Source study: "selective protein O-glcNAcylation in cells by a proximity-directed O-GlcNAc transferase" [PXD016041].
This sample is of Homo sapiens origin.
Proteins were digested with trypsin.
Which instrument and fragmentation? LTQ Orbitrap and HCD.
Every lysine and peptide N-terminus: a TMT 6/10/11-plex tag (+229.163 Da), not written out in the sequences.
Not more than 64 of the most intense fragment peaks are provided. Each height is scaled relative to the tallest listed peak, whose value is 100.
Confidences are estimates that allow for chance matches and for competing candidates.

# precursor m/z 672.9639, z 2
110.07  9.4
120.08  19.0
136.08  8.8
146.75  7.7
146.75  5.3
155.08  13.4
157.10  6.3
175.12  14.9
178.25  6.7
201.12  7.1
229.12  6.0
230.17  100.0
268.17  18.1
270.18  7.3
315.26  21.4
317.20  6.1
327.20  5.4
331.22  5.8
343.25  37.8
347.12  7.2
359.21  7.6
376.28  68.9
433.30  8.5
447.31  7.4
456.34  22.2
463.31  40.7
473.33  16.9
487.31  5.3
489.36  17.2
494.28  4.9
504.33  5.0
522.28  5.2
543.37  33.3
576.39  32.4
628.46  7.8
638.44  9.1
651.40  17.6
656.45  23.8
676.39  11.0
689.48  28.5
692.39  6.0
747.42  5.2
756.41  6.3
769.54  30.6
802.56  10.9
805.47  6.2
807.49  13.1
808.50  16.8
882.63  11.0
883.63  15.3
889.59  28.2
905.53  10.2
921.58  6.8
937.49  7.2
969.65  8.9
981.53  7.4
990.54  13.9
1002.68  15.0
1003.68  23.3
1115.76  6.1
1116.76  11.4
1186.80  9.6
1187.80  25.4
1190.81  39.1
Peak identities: 376.28 [y1]; 463.31 [y2]; 576.39 [y3]; 689.48 [y4]; 802.56 [y5]; 889.59 [y6]; 1002.68 [y7]; 343.25 [b1]; 456.34 [b2]; 543.37 [b3]; 656.45 [b4]; 769.54 [b5]; 882.63 [b6]; 969.65 [b7]; 638.44 [b4-H2O]; 315.26 [a1]; 628.46 [a4]; 201.12 [internal LS]; 230.17 [cleaved tag]
Rank 1: LLSILLSK, about even, 50%; alternatively ILSILLSK, about even, 50%
These differ only by I and L, which have the same mass.
Neutral mass: 1343.913 Da